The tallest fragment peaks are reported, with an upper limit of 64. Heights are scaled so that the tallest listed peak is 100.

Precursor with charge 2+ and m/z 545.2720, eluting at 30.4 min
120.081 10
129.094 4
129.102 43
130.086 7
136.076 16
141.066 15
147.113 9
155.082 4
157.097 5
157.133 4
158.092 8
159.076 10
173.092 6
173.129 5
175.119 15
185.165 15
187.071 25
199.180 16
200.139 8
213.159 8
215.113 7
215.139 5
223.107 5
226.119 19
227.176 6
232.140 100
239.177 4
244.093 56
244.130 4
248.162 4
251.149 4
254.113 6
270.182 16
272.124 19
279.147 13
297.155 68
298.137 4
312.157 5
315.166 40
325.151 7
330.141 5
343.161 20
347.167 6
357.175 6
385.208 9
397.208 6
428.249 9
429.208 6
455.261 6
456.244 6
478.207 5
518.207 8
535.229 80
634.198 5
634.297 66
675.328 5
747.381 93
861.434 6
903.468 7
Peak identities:
GV-CO internal 129.102
GV internal 157.097
y1-NH3 158.092
a2 159.076
y1 175.119
VL-CO internal 185.165
b2 187.071
VL internal 213.159
y2-NH3 215.113
y2 232.140
b3 244.093
GVL internal 270.182
DGV internal 272.124
a4 315.166
b4-H2O 325.151
y3-NH3 330.141
b4 343.161
y3 347.167
DGVL internal 385.208
a5 428.249
b5 456.244
y4 478.207
y5-NH3 518.207
y5 535.229
y6 634.297
y7 747.381
y9 903.468
Putative IDs: {"ADGVLVGMDGR": "99%"}
Elemental formula: C44H76N14O16S | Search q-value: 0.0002 | Protein: PDZK1-interacting protein 1 (Pdzk1ip1, Q9CQH0) | Protein positions: 72-82 | Organism: Mus musculus

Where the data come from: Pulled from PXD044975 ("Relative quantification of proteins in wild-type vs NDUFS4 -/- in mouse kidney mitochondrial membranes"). The sample comes from Mus musculus. Sample details: material: kidney mitochondrial membranes; genotype: wild type; health: healthy; time: age 4-5 weeks. Proteolysis was carried out with trypsin. Setup: Q Exactive HF, HCD.